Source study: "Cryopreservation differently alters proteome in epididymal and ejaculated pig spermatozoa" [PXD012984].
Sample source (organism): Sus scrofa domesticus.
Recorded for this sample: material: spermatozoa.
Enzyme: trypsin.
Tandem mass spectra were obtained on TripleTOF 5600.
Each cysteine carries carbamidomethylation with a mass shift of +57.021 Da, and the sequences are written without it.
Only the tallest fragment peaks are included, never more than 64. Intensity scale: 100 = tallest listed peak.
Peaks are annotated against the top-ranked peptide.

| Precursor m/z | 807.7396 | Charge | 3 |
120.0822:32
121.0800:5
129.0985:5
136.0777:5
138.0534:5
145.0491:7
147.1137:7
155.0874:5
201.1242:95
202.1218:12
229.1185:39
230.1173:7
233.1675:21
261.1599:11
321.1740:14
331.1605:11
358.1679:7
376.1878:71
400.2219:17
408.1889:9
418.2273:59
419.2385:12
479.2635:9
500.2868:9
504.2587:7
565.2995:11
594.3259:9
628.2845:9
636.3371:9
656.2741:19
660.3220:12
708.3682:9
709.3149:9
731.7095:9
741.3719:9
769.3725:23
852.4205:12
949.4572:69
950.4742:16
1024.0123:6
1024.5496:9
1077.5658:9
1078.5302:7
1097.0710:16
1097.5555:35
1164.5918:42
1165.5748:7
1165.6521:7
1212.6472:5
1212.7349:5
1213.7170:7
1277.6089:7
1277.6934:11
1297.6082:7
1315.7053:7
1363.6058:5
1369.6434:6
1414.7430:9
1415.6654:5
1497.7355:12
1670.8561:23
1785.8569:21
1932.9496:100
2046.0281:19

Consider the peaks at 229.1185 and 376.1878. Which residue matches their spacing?
The step is 147.0693; phenylalanine (F) has residue mass 147.0684 and matches it.

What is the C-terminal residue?
Lysine (K)

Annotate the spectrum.
147.1137 → y1+ +K
321.1740 → y3+ +SS
418.2273 → y4+ +P
565.2995 → y5+ +F
852.4205 → y8+ +SEA
949.4572 → y9+ +P
1077.5658 → y10+ +K
1164.5918 → y11+ +S
1277.6934 → y12+ +I
1414.7430 → y13+ +H
1670.8561 → y16+ +GAQ
1932.9496 → y18+ +FD
2046.0281 → y19+ +I
1097.0710 → y20++ +F
731.7095 → y20+++
229.1185 → b2+ +DI
376.1878 → b3+ +F
636.3371 → b5+ +IF
1785.8569 → b16+
400.2219 → y4-H2O+
201.1242 → a2+
233.1675 → internal IF-CO
261.1599 → internal IF
120.0822 → F immonium

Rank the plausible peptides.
{"DIFIFDGAQHISKPSEAFPSSK": 0.99}